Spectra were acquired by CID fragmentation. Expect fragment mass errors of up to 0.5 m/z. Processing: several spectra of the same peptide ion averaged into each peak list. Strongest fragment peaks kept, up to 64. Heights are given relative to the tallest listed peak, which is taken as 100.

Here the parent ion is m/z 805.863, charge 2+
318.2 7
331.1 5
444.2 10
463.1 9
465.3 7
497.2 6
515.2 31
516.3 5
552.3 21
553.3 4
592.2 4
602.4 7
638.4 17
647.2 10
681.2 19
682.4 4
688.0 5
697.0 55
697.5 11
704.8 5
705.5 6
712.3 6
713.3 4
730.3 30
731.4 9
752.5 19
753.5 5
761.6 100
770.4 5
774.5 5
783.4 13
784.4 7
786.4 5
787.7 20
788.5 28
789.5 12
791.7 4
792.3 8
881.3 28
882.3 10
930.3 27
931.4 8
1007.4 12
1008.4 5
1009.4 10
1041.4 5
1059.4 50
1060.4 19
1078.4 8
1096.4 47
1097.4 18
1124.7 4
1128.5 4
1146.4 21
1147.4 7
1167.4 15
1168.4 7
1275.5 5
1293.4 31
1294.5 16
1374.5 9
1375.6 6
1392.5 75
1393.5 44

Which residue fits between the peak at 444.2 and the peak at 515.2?
The gap comes to 71.0. The residue that fits is alanine (A), residue mass 71.0.

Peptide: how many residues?
15 amino acid residues.

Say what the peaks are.
318.2 is y3 +VEA, 465.3 is y4 +F, 552.3 is y5 +S, 681.2 is y6 +E, 881.3 is y8 +AE, 1009.4 is y9 +Q, 1096.4 is y10 +S, 1167.4 is y11 +A, 331.1 is b3 +SQD, 444.2 is b4 +L, 515.2 is b5 +A, 730.3 is b7 +SQ, 930.3 is b9 +AE, 1059.4 is b10 +E, 1146.4 is b11 +S, 1293.4 is b12 +F, 1392.5 is b13 +V, 792.3 is y7-H2O, 1078.4 is y10-H2O, 497.2 is b5-H2O, 712.3 is b7-H2O, 1041.4 is b10-H2O, 1128.5 is b11-H2O, 1275.5 is b12-H2O, 1374.5 is b13-H2O, 516.3 is b5 isotope, 553.3 is y5 isotope, 731.4 is b7 isotope, 882.3 is y8 isotope, 931.4 is b9 isotope, 1060.4 is b10 isotope, 1097.4 is y10 isotope, 1147.4 is b11 isotope, 1168.4 is y11 isotope, 1294.5 is b12 isotope, 1393.5 is b13 isotope

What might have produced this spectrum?
SQDLASQAEESFVEA - 99%

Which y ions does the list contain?
y3, y4, y5, y6, y8, y9, y10 and y11.

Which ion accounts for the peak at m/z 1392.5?
What appears at m/z 1392.5 is b13, namely the first 13 residues (SQDLASQAEESFV), charge 1+.

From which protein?
Small ribosomal subunit protein uS2 (rpsB, P0A7V0), residues 226 to 240.